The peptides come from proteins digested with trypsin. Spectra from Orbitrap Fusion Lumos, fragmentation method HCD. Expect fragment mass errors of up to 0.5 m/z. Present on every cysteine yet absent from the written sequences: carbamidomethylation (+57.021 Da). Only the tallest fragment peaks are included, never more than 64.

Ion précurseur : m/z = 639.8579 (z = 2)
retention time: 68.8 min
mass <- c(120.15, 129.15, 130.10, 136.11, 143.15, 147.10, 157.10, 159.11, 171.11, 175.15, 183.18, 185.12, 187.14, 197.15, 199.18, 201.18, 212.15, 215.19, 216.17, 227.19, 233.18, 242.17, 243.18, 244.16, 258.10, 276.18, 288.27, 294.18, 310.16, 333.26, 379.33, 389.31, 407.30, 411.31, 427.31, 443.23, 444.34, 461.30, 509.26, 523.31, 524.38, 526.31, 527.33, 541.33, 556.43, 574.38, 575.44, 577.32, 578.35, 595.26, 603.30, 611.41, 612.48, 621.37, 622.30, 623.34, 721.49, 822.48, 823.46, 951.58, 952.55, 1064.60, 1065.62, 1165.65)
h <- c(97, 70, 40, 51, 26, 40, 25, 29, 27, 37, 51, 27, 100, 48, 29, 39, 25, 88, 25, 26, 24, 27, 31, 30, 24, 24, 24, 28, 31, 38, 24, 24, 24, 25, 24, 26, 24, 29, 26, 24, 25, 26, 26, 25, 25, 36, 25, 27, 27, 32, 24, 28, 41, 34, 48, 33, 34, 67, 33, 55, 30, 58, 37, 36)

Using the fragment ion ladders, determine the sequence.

For the precursor at m/z 639.8579 in charge state 2+, the neutral mass is 1277.701 Da.

The y ladder begins at 19.018 (water plus a proton) and is read from the C-terminus:
y1 147.10: +128.08 = K/Q
y2 333.26: +186.16 = W
y3 461.30: +128.04 = K/Q
y4 574.38: +113.08 = L/I
y5 721.49: +147.11 = F
y6 822.48: +100.99 = T
y7 951.58: +129.10 = E
y8 1064.60: +113.02 = L/I
y9 1165.65: +101.05 = T
Mass difference, last y ion to MH+: 113.06 = L/I

It matches ITLETFLQWK, which is 1277.702 Da by calculation. The mass differences alone cannot distinguish L from I or K from Q.

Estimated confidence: near certain
Peaks accounted for: 187.14 -> a2, 120.15 -> imm(F), 215.19 -> b2, 129.15 -> y1-18, 822.48 -> y6, 1064.60 -> y8, 951.58 -> y7, 197.15 -> b2-18, 147.10 -> y1, 333.26 -> y2, 1065.62 -> y8 isotope, 574.38 -> y4, 1165.65 -> y9, 721.49 -> y5, 823.46 -> y6 isotope, 310.16 -> b3-18, 952.55 -> y7 isotope, 159.11 -> imm(W), 461.30 -> y3, 443.23 -> y3-18, 556.43 -> y4-18